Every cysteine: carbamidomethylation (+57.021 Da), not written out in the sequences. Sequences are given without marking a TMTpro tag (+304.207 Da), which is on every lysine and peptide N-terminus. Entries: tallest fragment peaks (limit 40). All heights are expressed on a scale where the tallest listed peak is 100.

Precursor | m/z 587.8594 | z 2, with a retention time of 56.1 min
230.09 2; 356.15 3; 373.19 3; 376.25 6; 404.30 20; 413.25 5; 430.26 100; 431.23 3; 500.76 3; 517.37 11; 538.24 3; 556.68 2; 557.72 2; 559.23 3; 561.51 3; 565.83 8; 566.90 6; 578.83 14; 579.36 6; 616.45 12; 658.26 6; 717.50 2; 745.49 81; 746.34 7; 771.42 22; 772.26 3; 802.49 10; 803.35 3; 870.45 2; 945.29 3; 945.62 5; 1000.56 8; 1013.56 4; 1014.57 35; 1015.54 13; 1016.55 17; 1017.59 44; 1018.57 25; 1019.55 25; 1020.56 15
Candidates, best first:
#1 VLVEGPTR, probability 99%
Molecular formula: C46[13C]7H92N12[15N]2O15
Bond coverage: 6 of 7
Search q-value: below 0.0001
Fragment ions: 430.26 -> y4, 745.49 -> b4, 771.42 -> y7, 404.30 -> b1, 578.83 -> p-H2O(2+), 616.45 -> b3, 517.37 -> b2, 802.49 -> b5, 1000.56 -> b7, 746.34 -> b4 13C, 658.26 -> y6, 376.25 -> a1, 413.25 -> y4-NH3, 803.35 -> b5 13C, 431.23 -> y4 13C, 356.15 -> y3-NH3, 373.19 -> y3, 772.26 -> y7 13C, 559.23 -> y5, 717.50 -> a4

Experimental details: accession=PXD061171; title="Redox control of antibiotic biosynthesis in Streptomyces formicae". Sample from Streptomyces formicae. The sample: material: whole-cell biomass; medium: SFM agar; time: 5 days growth. Protease used: trypsin. Instrument used: Orbitrap Eclipse. Fragmentation used: CID. Fragment masses are of low resolution, good to about 0.5 m/z.